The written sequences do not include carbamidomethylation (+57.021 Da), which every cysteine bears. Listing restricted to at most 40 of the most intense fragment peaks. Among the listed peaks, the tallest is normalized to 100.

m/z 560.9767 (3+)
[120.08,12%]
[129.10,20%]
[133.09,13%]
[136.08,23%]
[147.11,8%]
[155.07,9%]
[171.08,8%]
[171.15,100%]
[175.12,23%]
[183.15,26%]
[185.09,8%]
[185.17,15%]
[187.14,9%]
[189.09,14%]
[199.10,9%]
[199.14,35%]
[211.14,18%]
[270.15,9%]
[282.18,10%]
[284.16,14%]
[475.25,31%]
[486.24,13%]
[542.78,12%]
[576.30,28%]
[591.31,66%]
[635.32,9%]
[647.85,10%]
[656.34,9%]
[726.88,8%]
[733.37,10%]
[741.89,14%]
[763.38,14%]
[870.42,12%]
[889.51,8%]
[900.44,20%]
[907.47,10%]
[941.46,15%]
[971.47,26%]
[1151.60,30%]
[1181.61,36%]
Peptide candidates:
#1 VVSTLPITHQDW[Oxidation]LR | 0.70
Measured neutral mass: 1679.908 Da
Explained peaks: 171.08 = internal-ST-H2O; 171.15 = a(2); 175.12 = y(1); 183.15 = internal-LP-CO; 189.09 = internal-ST; 199.14 = b(2); 211.14 = internal-LP; 486.24 = y(7)^2; 542.78 = y(8)^2; 591.31 = y(9)^2; 647.85 = y(10)^2; 733.37 = y(5); 741.89 = y(12)^2; 870.42 = y(6); 971.47 = y(7); 1181.61 = y(9)

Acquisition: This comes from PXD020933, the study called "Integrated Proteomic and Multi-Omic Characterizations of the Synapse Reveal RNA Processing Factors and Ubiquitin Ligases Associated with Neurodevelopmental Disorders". The study covers Homo sapiens and Mus musculus. Sample conditions: material: cortex; genotype: wild type; treatment: immunoprecipitation with anti-CUL3; time: adult; extract: immunoprecipitate. The enzyme used for digestion was trypsin. Data were collected with HCD fragmentation on Q Exactive.